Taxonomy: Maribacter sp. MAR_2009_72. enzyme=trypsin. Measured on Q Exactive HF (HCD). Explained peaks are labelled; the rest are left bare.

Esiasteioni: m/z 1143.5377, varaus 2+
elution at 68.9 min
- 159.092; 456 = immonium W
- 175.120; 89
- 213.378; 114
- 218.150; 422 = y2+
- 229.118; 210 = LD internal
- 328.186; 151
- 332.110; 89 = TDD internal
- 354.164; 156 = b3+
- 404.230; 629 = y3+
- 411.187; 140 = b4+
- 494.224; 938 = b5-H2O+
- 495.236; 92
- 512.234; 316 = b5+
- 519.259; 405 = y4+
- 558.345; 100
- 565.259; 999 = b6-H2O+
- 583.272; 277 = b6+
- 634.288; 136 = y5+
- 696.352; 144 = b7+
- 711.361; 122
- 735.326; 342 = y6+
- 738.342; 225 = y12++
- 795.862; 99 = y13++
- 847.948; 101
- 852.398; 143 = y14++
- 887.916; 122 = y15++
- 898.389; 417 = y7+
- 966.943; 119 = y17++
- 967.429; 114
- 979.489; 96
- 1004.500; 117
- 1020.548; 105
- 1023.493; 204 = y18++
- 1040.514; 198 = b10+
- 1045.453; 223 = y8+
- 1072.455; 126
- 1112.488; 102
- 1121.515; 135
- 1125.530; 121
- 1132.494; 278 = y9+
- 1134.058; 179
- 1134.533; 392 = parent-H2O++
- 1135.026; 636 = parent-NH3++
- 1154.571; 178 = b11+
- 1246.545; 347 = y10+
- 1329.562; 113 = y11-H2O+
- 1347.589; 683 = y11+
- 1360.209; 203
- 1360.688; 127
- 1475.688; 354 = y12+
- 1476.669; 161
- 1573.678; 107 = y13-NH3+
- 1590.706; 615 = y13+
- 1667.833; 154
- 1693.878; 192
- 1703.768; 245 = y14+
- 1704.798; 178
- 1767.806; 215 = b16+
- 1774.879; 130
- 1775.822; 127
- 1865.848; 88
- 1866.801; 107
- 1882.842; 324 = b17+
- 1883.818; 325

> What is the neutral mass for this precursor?
Evaluating 2 × (m/z − 1.00728) gives 2285.061 Da.

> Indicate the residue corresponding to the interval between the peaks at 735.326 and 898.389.
The observed gap, 163.063, agrees with the residue mass of tyrosine (Y), 163.063.

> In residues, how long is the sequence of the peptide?
Length: 20 residues.

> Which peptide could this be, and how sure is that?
{"(-17.03)-QELGTALDKTNSFYTDDWAK": 0.99}

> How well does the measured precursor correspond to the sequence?
The m/z calculates to 1143.5317, so the error is +5.3 ppm.

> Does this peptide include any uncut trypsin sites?
1 missed: after K9.